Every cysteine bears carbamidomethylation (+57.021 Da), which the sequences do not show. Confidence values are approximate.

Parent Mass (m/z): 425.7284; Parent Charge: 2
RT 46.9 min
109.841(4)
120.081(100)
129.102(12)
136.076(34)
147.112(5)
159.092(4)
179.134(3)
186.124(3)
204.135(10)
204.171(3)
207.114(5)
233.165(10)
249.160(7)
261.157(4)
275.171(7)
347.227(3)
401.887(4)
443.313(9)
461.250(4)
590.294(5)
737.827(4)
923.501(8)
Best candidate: FLEWAGK [99%]
Modifications: none
Monoisotopic mass: 849.4385 Da
Cleavages seen: 5 of 6
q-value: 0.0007
Protein: TFIIB-type zinc ribbon-containing protein (HMPREF9195_02069, A0AA87NPD7)
Protein positions: 155-161
Measured neutral mass: 849.442 Da
Interpreted peaks:
m/z 147.112: y1
m/z 204.135: y2
m/z 275.171: y3
m/z 461.250: y4
m/z 590.294: y5
m/z 261.157: b2
m/z 129.102: y1-H2O
m/z 186.124: y2-H2O
m/z 233.165: a2
m/z 120.081: imm(F)
m/z 159.092: imm(W)

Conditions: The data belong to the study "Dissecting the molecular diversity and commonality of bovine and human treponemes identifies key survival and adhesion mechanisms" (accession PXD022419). The sample: material: cell pellet. Digestion of the proteins employed trypsin. Instrument used: Q Exactive.